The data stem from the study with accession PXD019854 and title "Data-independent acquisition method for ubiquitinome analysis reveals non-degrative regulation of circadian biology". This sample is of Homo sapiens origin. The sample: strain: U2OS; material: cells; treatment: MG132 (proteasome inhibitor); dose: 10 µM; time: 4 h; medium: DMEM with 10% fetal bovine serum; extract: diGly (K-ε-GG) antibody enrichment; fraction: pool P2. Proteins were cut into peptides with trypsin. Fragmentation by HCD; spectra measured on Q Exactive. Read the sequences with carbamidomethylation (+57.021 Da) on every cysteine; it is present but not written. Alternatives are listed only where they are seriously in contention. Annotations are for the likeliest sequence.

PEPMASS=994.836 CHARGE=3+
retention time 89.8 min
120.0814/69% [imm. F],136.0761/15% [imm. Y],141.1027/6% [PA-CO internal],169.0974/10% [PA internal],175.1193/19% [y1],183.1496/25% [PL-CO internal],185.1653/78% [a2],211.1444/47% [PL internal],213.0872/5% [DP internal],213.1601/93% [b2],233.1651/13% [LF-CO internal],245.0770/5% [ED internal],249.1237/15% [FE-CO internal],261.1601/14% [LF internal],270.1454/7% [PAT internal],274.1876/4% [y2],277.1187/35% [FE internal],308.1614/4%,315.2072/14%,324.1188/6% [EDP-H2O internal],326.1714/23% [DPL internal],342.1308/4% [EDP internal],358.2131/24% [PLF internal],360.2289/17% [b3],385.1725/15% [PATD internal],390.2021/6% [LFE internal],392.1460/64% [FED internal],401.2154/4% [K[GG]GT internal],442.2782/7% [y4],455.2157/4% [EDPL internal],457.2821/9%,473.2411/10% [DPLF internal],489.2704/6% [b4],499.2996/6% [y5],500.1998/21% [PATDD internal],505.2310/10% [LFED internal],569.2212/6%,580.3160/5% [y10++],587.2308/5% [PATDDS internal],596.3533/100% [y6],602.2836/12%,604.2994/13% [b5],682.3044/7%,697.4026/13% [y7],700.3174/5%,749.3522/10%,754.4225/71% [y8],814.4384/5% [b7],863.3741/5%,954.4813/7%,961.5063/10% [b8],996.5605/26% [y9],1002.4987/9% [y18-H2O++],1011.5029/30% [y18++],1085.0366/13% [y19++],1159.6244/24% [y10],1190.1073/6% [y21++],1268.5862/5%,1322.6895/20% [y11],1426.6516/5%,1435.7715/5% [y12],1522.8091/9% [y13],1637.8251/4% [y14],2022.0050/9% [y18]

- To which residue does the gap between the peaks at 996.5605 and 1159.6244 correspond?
  Between the peaks lies a gap of 163.0639, matching tyrosine (Y), for which the residue mass is 163.0633.

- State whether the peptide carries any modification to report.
  Affirmative: a diglycine remnant of ubiquitin on K18.

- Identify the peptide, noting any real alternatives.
  VLFEDPLFPATDDSLYYK[GG]GTPGPAVR
Assignment confidence: confident, 99%

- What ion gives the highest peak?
  The peak at m/z 596.3533 belongs to y6, i.e. the last 6 residues (PGPAVR), charge 1+.